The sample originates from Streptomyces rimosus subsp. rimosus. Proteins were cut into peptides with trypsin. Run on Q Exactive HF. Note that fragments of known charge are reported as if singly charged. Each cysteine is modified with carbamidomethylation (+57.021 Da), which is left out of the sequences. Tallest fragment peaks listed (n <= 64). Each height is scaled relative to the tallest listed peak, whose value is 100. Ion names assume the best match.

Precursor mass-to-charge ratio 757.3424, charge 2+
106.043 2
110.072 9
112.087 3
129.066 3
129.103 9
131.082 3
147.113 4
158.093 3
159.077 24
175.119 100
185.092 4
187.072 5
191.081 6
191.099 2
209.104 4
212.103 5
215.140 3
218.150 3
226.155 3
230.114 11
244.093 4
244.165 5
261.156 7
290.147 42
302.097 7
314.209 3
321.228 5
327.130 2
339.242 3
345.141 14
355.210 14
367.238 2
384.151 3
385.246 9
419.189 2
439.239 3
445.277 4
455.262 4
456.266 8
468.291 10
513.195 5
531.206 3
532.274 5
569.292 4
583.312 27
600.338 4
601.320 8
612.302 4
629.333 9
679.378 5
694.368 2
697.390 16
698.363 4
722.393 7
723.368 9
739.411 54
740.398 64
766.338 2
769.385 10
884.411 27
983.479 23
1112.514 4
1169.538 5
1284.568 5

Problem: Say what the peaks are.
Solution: immonium H = 110.072, y1-H2O = 129.103, a2 = 131.082, y1 = 147.113, b2 = 159.077, b3-H2O = 212.103, y2 = 218.150, b3 = 230.114, int(GAD) = 244.093, int(DGE) = 302.097, b4-H2O = 327.130, b4 = 345.141, y3 = 355.210, b5-H2O = 384.151, y4 = 468.291, b6-H2O = 513.195, b6 = 531.206, y7 = 769.385, y8 = 884.411, y9 = 983.479, y10 = 1112.514, y11 = 1169.538, y12 = 1284.568

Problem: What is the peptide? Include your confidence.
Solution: TGADGEVDADDLHAK
Posterior probability: 99%

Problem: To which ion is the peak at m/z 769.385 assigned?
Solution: The identity of the m/z 769.385 peak is y7: the last 7 residues (ADDLHAK), charge 1+.

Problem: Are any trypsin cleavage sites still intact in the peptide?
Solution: Count: 0.